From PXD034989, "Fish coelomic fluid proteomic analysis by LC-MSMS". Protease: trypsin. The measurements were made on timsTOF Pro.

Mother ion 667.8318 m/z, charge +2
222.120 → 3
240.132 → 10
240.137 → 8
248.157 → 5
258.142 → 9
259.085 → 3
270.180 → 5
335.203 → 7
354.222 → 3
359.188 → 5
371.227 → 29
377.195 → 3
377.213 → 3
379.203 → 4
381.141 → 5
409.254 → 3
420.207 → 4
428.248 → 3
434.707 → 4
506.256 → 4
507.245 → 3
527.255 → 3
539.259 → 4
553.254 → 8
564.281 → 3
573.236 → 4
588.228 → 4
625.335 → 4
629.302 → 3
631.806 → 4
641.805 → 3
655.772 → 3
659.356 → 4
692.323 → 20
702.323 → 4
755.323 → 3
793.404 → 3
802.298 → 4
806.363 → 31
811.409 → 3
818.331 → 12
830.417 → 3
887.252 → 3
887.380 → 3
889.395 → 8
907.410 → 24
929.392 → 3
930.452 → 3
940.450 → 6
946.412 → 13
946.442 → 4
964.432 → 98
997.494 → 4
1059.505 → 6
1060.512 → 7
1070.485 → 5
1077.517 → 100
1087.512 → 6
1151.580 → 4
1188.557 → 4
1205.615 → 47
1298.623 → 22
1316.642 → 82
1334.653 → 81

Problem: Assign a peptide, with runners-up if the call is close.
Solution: EKIGTNWEETK (0.99)

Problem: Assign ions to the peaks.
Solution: b2-H2O = 240.13; y2 = 248.16; b2 = 258.14; y3-H2O = 359.19; b3 = 371.23; b4 = 428.25; y9(2+) = 539.26; b6-H2O = 625.34; y5 = 692.32; y6 = 806.36; b7-H2O = 811.41; y7-H2O = 889.40; y7 = 907.41; b8-H2O = 940.45; y8-H2O = 946.41; y8 = 964.43; y9-H2O = 1059.51; y9-H2O 13C = 1060.51; b9-NH3 = 1070.49; y9 = 1077.52; b9 = 1087.51; b10 = 1188.56; y10 = 1205.62; p = 1334.65

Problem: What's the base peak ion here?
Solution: The peak at m/z 1077.517 is the ion y9, which here means the last 9 residues (IGTNWEETK), charge 1+.

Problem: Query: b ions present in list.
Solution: b2, b3, b4, b9 and b10.